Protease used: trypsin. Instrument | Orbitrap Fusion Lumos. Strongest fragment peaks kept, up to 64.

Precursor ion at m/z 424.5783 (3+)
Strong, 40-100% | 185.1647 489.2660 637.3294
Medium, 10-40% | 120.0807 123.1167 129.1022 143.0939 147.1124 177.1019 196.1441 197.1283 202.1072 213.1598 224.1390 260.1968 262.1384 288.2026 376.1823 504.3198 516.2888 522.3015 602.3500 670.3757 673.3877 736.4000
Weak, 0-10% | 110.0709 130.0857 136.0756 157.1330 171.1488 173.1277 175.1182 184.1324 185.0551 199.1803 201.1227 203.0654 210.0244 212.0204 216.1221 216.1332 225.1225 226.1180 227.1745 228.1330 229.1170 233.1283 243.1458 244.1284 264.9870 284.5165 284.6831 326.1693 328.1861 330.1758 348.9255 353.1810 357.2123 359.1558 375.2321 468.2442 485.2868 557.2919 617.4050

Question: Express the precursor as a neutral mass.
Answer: Neutral mass = 3 × (m/z − 1.00728) = 1270.713 Da.

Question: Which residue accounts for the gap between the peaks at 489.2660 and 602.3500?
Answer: Here the gap is 113.0840, a match for leucine or isoleucine (L/I) with its residue mass of 113.0841.

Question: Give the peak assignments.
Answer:
y1 +K: 147.1124
y2 +S[Formyl]: 262.1384
y3 +N: 376.1823
y4 +L: 489.2660
y5 +L: 602.3500
y6 +A: 673.3877
b3 +LKD: 357.2123
b6 +LEA: 670.3757
y1-H2O: 129.1022
y1-NH3: 130.0857
y2-H2O: 244.1284
y3-NH3: 359.1558

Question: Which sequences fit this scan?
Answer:
- LKDLEALLNS[Formyl]K (very likely, 90%)

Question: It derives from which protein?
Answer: Prelamin-A/C (LMNA, P02545), residues 134 to 144.

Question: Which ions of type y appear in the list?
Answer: y1, y2, y3, y4, y5 and y6.